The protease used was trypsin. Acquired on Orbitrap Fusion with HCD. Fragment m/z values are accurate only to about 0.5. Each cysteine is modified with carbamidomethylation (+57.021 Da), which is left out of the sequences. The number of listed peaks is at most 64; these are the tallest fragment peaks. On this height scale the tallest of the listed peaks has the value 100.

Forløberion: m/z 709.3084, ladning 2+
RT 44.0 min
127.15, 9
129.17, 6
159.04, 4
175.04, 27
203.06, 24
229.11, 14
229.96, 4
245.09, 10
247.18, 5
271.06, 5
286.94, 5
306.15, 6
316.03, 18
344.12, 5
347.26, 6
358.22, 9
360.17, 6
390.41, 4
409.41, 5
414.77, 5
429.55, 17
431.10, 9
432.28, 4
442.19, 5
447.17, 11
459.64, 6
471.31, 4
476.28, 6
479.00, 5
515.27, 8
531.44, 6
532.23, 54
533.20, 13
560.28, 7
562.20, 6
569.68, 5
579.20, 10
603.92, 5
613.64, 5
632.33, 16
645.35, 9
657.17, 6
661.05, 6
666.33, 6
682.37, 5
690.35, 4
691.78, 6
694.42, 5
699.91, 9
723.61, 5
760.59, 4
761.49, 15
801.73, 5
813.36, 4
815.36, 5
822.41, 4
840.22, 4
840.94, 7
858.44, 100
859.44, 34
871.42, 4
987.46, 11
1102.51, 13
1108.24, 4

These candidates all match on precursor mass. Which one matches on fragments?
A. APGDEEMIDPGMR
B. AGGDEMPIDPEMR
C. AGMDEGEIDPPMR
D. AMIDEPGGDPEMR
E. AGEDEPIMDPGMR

(D)
b and y ion matches: 2 for A, 7 for B, 6 for C, 13 for D and 4 for E.

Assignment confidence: confident
Fragment annotation: 306.15 is y2+ | 532.23 is y4+ | 761.49 is y7+ | 858.44 is y8+ | 429.55 is y8++ | 987.46 is y9+ | 1102.51 is y10+ | 203.06 is b2+ | 316.03 is b3+ | 431.10 is b4+ | 560.28 is b5+ | 657.17 is b6+ | 515.27 is y4-NH3+ | 175.04 is y1+ or a2+ | 533.20 is y4+ isotope | 859.44 is y8+ isotope